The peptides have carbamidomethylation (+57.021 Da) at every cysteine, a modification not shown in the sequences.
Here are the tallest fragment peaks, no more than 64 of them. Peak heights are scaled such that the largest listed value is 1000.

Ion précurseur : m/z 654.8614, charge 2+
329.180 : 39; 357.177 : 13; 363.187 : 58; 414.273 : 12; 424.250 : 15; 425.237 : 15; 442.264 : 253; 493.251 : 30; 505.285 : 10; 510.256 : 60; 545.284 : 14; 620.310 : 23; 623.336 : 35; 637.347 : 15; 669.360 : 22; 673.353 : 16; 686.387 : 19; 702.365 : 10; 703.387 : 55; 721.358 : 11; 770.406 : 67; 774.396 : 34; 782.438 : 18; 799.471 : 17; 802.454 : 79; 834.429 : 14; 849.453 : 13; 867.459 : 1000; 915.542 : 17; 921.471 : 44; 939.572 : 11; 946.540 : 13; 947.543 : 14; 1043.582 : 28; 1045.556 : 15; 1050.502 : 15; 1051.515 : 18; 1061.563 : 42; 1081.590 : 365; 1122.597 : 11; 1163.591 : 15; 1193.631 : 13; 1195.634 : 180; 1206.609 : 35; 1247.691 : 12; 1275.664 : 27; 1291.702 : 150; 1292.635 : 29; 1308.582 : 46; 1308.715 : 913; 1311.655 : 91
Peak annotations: {"y3 +DTK": 363.187, "y4 +F": 510.256, "y5 +L": 623.336, "y6 +F": 770.406, "y7 +P": 867.459, "y8 +K[hydroxyisobutyryl]": 1081.590, "y9 +N": 1195.634, "b3 +LNK[hydroxyisobutyryl]": 442.264, "b5 +PF": 686.387, "b6 +L": 799.471, "b7 +F": 946.540, "b8 +D": 1061.563, "y7-H2O": 849.453, "b3-H2O": 424.250, "b3-NH3": 425.237, "b5-NH3": 669.360, "b6-NH3": 782.438, "a3": 414.273, "precursor": 1308.715, "internal NK[hydroxyisobutyryl]": 329.180, "internal PFLFD": 620.310, "internal PFLFDT": 721.358, "b7 isotope": 947.543}
Possible sequences:
  LNK[hydroxyisobutyryl]PFLFDTK (90%)
Mods: hydroxyisobutyrylation on K3 | Molecular formula: C63H97N13O17 | Calculated monoisotopic mass: 1307.7125 Da | Precursor error: -3.3 ppm | Share of listed intensity explained: 79% | Bonds covered: 8 of 9 | Measured neutral mass: 1307.708 Da | Residues whose order the peaks leave open: T9-K10

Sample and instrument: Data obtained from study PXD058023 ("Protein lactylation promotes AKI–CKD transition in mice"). The specimen is from Mus musculus. Sample details: material: kidney. Digestion: trypsin. The peptides were measured on timsTOF Pro. Note that fragments of known charge are reported as if singly charged.